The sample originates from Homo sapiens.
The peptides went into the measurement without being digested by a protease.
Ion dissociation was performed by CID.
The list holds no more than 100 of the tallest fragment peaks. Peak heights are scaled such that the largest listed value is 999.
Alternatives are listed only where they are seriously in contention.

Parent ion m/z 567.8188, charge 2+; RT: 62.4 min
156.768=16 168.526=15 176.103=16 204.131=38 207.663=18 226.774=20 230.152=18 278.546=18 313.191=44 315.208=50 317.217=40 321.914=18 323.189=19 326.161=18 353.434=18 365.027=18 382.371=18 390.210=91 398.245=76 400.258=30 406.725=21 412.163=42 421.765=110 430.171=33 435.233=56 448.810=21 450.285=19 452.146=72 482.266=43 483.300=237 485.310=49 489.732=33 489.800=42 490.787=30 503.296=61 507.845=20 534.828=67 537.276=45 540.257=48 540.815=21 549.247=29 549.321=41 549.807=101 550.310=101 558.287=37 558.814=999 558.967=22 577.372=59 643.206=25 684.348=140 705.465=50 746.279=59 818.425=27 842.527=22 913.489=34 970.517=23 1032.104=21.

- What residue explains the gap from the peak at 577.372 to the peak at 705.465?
  Delta = 128.093; match: lysine (K) (residue mass 128.095).

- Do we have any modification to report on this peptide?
  The answer is no.

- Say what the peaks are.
  204.131: y2
317.217: y3
577.372: y5
705.465: y6
842.527: y7
421.765: y7^2+
503.296: y8^2+
430.171: b3
818.425: b6
412.163: b3-H2O
540.257: b4-H2O
913.489: b7-H2O
970.517: b8-H2O
558.814: precursor-H2O^2+

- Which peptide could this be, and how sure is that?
  EYHKFLIGK [very strong]

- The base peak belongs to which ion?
  That peak, m/z 558.814, is precursor-H2O^2+: the whole peptide after loss of water.

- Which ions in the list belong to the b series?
  b3 and b6.